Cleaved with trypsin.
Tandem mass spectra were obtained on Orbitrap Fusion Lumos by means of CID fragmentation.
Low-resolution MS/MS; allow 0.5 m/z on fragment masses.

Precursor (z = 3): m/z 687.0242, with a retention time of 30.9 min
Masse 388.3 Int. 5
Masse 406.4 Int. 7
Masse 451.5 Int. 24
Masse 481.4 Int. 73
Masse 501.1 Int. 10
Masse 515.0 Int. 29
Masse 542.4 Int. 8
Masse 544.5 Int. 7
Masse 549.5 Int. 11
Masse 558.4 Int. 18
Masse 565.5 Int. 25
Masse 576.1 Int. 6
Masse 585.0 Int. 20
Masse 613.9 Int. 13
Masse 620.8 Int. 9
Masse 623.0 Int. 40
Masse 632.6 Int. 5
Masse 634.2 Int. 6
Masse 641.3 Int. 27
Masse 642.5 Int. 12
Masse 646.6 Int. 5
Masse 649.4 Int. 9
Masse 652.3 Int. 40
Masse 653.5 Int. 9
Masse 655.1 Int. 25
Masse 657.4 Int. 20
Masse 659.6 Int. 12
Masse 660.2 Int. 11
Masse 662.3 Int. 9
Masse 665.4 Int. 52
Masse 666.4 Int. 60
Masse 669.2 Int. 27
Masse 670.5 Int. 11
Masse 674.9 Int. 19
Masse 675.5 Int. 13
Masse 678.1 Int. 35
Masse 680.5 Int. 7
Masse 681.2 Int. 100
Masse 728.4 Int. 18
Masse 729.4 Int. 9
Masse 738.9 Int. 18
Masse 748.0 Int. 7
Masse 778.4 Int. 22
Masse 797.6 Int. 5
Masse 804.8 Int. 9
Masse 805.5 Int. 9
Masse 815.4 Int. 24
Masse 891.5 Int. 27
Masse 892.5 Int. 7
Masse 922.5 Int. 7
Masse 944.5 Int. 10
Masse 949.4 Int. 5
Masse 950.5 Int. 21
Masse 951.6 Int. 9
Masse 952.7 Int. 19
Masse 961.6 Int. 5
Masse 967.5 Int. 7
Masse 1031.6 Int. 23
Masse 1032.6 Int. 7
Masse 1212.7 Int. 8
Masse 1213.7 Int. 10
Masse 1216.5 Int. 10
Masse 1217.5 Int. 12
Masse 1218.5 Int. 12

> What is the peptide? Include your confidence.
  [+304.2071]-TNEEIHSESYNK[+304.2071] | high, 99%

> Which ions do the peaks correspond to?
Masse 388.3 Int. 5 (?)
Masse 406.4 Int. 7 (b1)
Masse 451.5 Int. 24 (y1)
Masse 481.4 Int. 73 (?)
Masse 501.1 Int. 10 (?)
Masse 515.0 Int. 29 (b6++)
Masse 542.4 Int. 8 (?)
Masse 544.5 Int. 7 (?)
Masse 549.5 Int. 11 (b7-H2O++)
Masse 558.4 Int. 18 (b7++)
Masse 565.5 Int. 25 (y2)
Masse 576.1 Int. 6 (?)
Masse 585.0 Int. 20 (y7++)
Masse 613.9 Int. 13 (b8-H2O++)
Masse 620.8 Int. 9 (?)
Masse 623.0 Int. 40 (b8++)
Masse 632.6 Int. 5 (?)
Masse 634.2 Int. 6 (?)
Masse 641.3 Int. 27 (y8++)
Masse 642.5 Int. 12 (?)
Masse 646.6 Int. 5 (?)
Masse 649.4 Int. 9 (b3)
Masse 652.3 Int. 40 (?)
Masse 653.5 Int. 9 (?)
Masse 655.1 Int. 25 (?)
Masse 657.4 Int. 20 (b9-H2O++)
Masse 659.6 Int. 12 (?)
Masse 660.2 Int. 11 (?)
Masse 662.3 Int. 9 (?)
Masse 665.4 Int. 52 (?)
Masse 666.4 Int. 60 (b9++)
Masse 669.2 Int. 27 (?)
Masse 670.5 Int. 11 (?)
Masse 674.9 Int. 19 (?)
Masse 675.5 Int. 13 (?)
Masse 678.1 Int. 35 (?)
Masse 680.5 Int. 7 (?)
Masse 681.2 Int. 100 (prec-H2O+++)
Masse 728.4 Int. 18 (y3)
Masse 729.4 Int. 9 (y3 iso1)
Masse 738.9 Int. 18 (b10-H2O++)
Masse 748.0 Int. 7 (b10++)
Masse 778.4 Int. 22 (b4)
Masse 797.6 Int. 5 (?)
Masse 804.8 Int. 9 (b11++)
Masse 805.5 Int. 9 (?)
Masse 815.4 Int. 24 (y4)
Masse 891.5 Int. 27 (b5)
Masse 892.5 Int. 7 (b5 iso1)
Masse 922.5 Int. 7 (?)
Masse 944.5 Int. 10 (y5)
Masse 949.4 Int. 5 (?)
Masse 950.5 Int. 21 (?)
Masse 951.6 Int. 9 (?)
Masse 952.7 Int. 19 (?)
Masse 961.6 Int. 5 (?)
Masse 967.5 Int. 7 (?)
Masse 1031.6 Int. 23 (y6)
Masse 1032.6 Int. 7 (y6 iso1)
Masse 1212.7 Int. 8 (?)
Masse 1213.7 Int. 10 (?)
Masse 1216.5 Int. 10 (?)
Masse 1217.5 Int. 12 (?)
Masse 1218.5 Int. 12 (?)

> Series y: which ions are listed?
y1, y2, y3, y4, y5, y6, y7 and y8.

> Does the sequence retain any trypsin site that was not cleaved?
No site was missed.

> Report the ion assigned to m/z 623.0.
m/z 623.0 = b8++; the first 8 residues (TNEEIHSE), charge 2+.

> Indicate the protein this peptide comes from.
Biorientation of chromosomes in cell division protein 1-like 1 (BOD1L1, Q8NFC6), residues 2724 to 2735.